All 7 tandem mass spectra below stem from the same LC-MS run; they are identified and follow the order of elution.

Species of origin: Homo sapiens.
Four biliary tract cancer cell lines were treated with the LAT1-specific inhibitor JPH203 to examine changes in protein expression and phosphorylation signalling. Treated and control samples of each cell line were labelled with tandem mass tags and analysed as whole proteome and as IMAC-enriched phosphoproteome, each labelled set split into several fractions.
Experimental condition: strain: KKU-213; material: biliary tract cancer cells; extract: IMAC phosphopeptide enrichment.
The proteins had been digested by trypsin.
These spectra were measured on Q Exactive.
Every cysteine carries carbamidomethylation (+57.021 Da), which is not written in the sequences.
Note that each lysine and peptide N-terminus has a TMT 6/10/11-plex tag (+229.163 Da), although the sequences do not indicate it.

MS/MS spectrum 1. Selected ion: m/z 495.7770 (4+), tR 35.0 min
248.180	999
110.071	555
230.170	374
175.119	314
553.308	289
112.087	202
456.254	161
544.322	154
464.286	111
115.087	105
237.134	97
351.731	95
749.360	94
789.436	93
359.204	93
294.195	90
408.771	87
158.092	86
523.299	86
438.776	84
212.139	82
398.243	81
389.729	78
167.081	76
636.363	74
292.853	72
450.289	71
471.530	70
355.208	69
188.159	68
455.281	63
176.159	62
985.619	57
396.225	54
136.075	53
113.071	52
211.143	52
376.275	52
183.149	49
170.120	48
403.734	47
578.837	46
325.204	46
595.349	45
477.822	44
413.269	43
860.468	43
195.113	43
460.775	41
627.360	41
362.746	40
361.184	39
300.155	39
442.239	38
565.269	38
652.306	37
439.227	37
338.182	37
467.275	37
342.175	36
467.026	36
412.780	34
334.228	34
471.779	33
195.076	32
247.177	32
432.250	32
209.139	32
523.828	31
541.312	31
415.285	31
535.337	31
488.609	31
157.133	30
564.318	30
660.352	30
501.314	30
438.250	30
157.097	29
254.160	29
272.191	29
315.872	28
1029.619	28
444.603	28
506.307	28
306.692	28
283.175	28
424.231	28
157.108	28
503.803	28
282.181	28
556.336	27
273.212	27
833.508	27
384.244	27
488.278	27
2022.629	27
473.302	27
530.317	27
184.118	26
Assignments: {"y1": 175.119, "y3": 359.204, "y4": 456.254, "y5": 553.308, "y6++": 355.208, "y7++": 403.734, "y10++": 544.322, "b2": 473.302, "y1-H2O": 157.108, "y1-NH3": 158.092, "y3-NH3": 342.175, "y4-H2O": 438.250, "y4-NH3": 439.227, "y7-NH3": 789.436, "y8-NH3": 860.468, "y11-H3PO4++": 578.837, "y12-H3PO4++": 627.360, "b3-NH3++": 306.692, "b5-H3PO4++": 398.243, "internal PLA": 282.181, "internal PLAPR": 535.337, "immonium R-NH3": 112.087, "cleaved tag": 230.170}
Plausible peptides: {"SRRPS[Phospho]PLAPRPPPSR": "98%"}
Modifications: phosphorylation on S5 | Precursor neutral mass: 1979.079 Da

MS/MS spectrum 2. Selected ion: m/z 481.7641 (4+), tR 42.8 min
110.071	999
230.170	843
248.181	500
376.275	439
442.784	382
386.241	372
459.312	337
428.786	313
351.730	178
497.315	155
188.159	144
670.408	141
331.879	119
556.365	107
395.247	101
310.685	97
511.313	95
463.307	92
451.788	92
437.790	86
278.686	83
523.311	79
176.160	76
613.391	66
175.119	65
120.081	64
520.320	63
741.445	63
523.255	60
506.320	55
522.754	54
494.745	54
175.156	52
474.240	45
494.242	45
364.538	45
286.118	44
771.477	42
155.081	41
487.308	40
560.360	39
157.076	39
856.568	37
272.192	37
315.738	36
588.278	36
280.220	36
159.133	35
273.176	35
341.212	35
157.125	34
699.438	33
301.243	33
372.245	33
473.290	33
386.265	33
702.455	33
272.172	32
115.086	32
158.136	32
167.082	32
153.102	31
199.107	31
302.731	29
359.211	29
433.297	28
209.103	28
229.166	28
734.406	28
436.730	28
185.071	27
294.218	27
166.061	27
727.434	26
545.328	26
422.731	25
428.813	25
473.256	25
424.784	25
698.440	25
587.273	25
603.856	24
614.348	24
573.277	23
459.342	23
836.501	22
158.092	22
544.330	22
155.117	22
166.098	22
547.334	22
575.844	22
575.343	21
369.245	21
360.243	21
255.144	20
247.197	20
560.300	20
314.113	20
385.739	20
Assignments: {"y1": 376.275, "y2": 523.311, "y3++": 310.685, "y5": 734.406, "b1++": 294.218, "b2": 702.455, "b2++": 351.730, "b5++": 560.300, "y2-CH4SO": 459.312, "y3-CH4SO": 556.365, "y3-CH4SO++": 278.686, "y4-CH4SO": 613.391, "y5-CH4SO": 670.408, "y6-CH4SO": 741.445, "b3-H3PO4": 771.477, "b3-H3PO4++": 386.241, "b4-H3PO4++": 442.784, "b5-H3PO4++": 511.313, "b7-H3PO4++": 575.343, "b8-H3PO4++": 603.856, "immonium H": 110.071, "cleaved tag": 230.170, "b7-H3PO4++ isotope": 575.844}
Plausible peptides: {"KDS[Phospho]IHAGGPM[Oxidation]K": "99%"}
Modifications: phosphorylation on S3 and oxidation on M10 | Precursor neutral mass: 1923.027 Da

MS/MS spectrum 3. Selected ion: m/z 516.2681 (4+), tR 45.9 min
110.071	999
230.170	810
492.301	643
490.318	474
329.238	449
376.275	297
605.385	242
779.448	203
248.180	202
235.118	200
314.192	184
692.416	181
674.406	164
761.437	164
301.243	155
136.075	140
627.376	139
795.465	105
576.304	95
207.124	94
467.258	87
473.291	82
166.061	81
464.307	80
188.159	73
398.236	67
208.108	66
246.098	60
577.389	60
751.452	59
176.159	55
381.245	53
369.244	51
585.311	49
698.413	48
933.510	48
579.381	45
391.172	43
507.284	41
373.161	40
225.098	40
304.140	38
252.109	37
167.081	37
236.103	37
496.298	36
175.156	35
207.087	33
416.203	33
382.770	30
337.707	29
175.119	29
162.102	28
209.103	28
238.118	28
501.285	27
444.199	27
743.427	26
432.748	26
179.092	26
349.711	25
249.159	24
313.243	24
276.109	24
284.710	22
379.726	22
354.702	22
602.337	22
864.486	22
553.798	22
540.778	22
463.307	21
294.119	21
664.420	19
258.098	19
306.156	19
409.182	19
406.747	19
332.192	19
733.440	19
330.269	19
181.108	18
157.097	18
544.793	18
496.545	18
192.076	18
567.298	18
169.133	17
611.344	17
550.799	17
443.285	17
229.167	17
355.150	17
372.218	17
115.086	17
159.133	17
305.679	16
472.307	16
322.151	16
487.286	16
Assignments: {"y1": 376.275, "y2": 490.318, "y3": 627.376, "y3++": 314.192, "y4": 698.413, "y4++": 349.711, "y5": 795.465, "y5++": 398.236, "b1": 329.238, "b2": 492.301, "b3": 605.385, "b4": 692.416, "b5": 779.448, "b7++": 507.284, "b8++": 550.799, "y2-H2O": 472.307, "y2-NH3": 473.291, "y3-NH3++": 305.679, "y6-H3PO4": 864.486, "y6-H3PO4++": 432.748, "y8-H3PO4++": 544.793, "b4-H2O": 674.406, "b5-H2O": 761.437, "b9-H3PO4++": 585.311, "a1": 301.243, "a2": 464.307, "a3": 577.389, "a4": 664.420, "a5": 751.452, "internal AH-CO": 181.108, "internal HS-H2O": 207.087, "internal PH-CO": 207.124, "internal AH": 209.103, "internal HS": 225.098, "internal PH": 235.118, "internal HN": 252.109, "internal SPH-H2O": 304.140, "internal PAH": 306.156, "internal SPH": 322.151, "internal SSPH": 409.182, "immonium H": 110.071, "immonium Y": 136.075, "cleaved tag": 230.170}
Plausible peptides: {"VYISSPHSS[Phospho]PAHNK": "98%"}
Modifications: phosphorylation on S9 | Precursor neutral mass: 2061.043 Da

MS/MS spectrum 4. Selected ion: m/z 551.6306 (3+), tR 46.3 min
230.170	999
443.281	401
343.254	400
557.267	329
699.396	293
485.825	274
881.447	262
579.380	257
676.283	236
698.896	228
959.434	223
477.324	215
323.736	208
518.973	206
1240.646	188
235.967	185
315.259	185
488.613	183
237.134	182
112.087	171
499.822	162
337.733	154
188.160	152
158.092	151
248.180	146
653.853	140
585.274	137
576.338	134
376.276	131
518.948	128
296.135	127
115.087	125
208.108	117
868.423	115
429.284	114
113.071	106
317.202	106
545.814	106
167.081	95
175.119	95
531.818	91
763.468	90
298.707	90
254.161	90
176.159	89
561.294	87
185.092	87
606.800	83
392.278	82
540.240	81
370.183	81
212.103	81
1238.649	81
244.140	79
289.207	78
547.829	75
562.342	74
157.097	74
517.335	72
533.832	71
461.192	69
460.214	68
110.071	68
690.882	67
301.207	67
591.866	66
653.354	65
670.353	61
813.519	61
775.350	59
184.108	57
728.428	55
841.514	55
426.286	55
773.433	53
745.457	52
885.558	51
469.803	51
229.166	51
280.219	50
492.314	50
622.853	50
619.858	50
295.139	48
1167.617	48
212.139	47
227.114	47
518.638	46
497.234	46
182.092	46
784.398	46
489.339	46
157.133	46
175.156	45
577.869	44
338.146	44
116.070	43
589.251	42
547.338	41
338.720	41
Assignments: {"y1": 175.119, "b1": 317.202, "b2++": 337.733, "b4": 885.558, "b4++": 443.281, "b5++": 499.822, "b7++": 591.866, "y1-NH3": 158.092, "y2-H3PO4": 244.140, "y4-H3PO4": 460.214, "y5-H3PO4": 557.267, "y6-H3PO4": 670.353, "y7-H3PO4": 784.398, "y8-H3PO4": 881.447, "y9-H3PO4++": 619.858, "a1": 289.207, "precursor-H3PO4+++": 518.973, "immonium R-NH3": 112.087, "cleaved tag": 230.170}
Plausible peptides: {"SKPNLPSES[Phospho]R": "95%"}
Modifications: phosphorylation on S9 | Precursor neutral mass: 1651.870 Da

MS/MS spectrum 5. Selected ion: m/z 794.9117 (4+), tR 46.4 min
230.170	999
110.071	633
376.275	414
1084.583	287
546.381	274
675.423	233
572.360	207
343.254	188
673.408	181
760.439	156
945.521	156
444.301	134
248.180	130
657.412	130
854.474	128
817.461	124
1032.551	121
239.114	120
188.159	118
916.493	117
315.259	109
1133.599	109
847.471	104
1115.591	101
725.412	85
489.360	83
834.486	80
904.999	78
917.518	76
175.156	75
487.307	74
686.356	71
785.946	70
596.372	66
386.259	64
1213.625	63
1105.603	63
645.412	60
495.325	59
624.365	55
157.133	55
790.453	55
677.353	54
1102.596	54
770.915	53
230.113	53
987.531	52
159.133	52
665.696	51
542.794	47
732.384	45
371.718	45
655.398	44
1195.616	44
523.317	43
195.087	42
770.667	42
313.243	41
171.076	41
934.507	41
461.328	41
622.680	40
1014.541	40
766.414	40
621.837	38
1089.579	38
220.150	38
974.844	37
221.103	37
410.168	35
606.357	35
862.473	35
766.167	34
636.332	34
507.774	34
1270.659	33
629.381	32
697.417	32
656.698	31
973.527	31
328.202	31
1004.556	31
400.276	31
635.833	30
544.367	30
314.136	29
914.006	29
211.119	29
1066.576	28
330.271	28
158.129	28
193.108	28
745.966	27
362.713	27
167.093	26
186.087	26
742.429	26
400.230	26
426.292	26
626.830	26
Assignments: {"y1": 376.275, "y2": 489.360, "y3": 546.381, "y4": 675.423, "y5": 790.453, "y6": 847.471, "y13+++": 636.332, "b1": 343.254, "b2": 444.301, "b3": 572.360, "b4": 673.408, "b5": 760.439, "b6": 817.461, "b7": 945.521, "b8": 1032.551, "b9": 1133.599, "b10": 1270.659, "b10++": 635.833, "b11++": 686.356, "b13+++": 622.680, "b14+++": 665.696, "y4-H2O": 657.412, "y7-H3PO4": 916.493, "y8-H3PO4": 987.531, "y9-H3PO4": 1084.583, "y9-H3PO4++": 542.794, "y10-H3PO4": 1213.625, "y11-H3PO4++": 785.946, "y12-H3PO4++": 854.474, "y13-H3PO4++": 904.999, "y14-H3PO4++": 973.527, "b2-H2O": 426.292, "b4-H2O": 655.398, "b5-H2O": 742.429, "b8-H2O": 1014.541, "b9-H2O": 1115.591, "b10-H2O++": 626.830, "b11-H2O++": 677.353, "a1": 315.259, "a3": 544.367, "a4": 645.412, "a8": 1004.556, "a9": 1105.603, "internal GQ": 186.087, "internal TH-CO": 211.119, "internal TH-H2O": 221.103, "internal TQ": 230.113, "internal TH": 239.114, "internal KE": 487.307, "internal HK": 495.325, "internal THK": 596.372, "internal HKE-H2O": 606.357, "internal HKE": 624.365, "internal THKE": 725.412, "immonium H": 110.071, "cleaved tag": 230.170}
Plausible peptides: {"LTQTSGQSTHTHKEPAS[Phospho]GDEGIK": "99%"}
Modifications: phosphorylation on S17 | Precursor neutral mass: 3175.618 Da

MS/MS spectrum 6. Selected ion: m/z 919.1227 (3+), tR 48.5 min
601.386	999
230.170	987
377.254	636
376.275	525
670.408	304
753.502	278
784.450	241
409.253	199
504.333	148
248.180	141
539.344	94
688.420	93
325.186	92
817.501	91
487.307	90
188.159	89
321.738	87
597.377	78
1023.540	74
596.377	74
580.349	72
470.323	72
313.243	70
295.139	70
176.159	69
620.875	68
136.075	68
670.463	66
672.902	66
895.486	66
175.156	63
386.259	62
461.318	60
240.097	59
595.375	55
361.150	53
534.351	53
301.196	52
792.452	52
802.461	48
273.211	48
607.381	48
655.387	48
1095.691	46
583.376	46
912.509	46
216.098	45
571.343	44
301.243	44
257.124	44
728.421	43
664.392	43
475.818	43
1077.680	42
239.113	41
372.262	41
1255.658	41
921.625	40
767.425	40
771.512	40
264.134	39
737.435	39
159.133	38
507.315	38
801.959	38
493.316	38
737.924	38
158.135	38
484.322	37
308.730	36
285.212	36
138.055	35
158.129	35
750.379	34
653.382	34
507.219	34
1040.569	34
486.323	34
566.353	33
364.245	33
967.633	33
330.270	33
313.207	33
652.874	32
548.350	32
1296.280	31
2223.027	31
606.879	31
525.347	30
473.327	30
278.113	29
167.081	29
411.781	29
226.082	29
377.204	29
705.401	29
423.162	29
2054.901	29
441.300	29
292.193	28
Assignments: {"y1": 376.275, "y2": 504.333, "y3": 601.386, "y3++": 301.196, "b1": 377.204, "y2-H2O": 486.323, "y2-NH3": 487.307, "y3-H2O": 583.376, "y4-H3PO4": 670.408, "y4-H2O": 750.379, "y5-H3PO4": 784.450, "y6-H3PO4": 912.509, "y7-H3PO4": 1040.569, "y9-H3PO4": 1255.658, "b2-CH4SO": 670.463, "b3-H3PO4": 817.501, "b3-H3PO4++": 409.253, "b5-H3PO4++": 507.315, "b6-H3PO4++": 571.343, "b7-H3PO4++": 652.874, "internal PVQ": 325.186, "internal QYSQ": 507.219, "immonium Y": 136.075, "cleaved tag": 230.170}
Plausible peptides: {"M[Oxidation]KT[Phospho]PVQYSQQQNS[Phospho]PQK": "95%"}
Modifications: oxidation on M1, phosphorylation on T3 and phosphorylation on S13 | Precursor neutral mass: 2754.346 Da

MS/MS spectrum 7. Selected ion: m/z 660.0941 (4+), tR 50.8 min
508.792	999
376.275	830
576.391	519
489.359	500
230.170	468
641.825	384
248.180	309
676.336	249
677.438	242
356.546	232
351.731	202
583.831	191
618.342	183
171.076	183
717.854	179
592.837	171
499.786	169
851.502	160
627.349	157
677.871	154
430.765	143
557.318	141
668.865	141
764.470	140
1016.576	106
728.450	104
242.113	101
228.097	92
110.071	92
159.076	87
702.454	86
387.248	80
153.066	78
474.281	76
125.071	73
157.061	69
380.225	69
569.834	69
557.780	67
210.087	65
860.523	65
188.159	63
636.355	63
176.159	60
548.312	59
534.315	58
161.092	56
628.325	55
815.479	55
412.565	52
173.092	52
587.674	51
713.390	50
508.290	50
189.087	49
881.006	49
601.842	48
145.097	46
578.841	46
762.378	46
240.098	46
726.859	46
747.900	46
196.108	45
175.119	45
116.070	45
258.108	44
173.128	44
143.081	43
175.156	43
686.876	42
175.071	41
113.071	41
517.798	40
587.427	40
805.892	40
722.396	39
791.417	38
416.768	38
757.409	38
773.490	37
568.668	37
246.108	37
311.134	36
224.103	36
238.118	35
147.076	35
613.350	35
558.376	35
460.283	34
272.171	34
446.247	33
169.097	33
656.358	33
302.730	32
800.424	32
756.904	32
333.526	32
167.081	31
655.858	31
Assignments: {"y1": 376.275, "y2": 489.359, "y3": 576.391, "y4": 677.438, "y5": 764.470, "y6": 851.502, "b1": 587.427, "b2": 702.454, "b2++": 351.731, "b3": 773.490, "b3++": 387.248, "b4": 860.523, "b4++": 430.765, "b5++": 474.281, "b6++": 557.780, "b8++": 641.825, "y3-H2O": 558.376, "b6-H3PO4": 1016.576, "b6-H3PO4++": 508.792, "b7-H3PO4++": 557.318, "b8-H3PO4++": 592.837, "b9-H3PO4++": 636.355, "b9-H2O++": 676.336, "b10-H3PO4++": 686.876, "b10-H2O++": 726.859, "b11-H3PO4++": 722.396, "b11-H2O++": 762.378, "b12-H2O++": 805.892, "internal TA-CO": 145.097, "internal SS-CO": 147.076, "internal SS-H2O": 157.061, "internal AS": 159.076, "internal ST-CO": 161.092, "internal PA": 169.097, "internal ST-H2O": 171.076, "internal TA": 173.092, "internal SS": 175.071, "internal ST": 189.087, "internal ASS-H2O": 228.097, "internal ASS": 246.108, "cleaved tag": 230.170}
Plausible peptides: {"KDASSS[Phospho]PASTASSASSTSLK": "95%", "KDASS[Phospho]SPASTASSASSTSLK": "5%"}
The peaks do not settle the modification site.
Modifications: phosphorylation on S6 | Precursor neutral mass: 2636.347 Da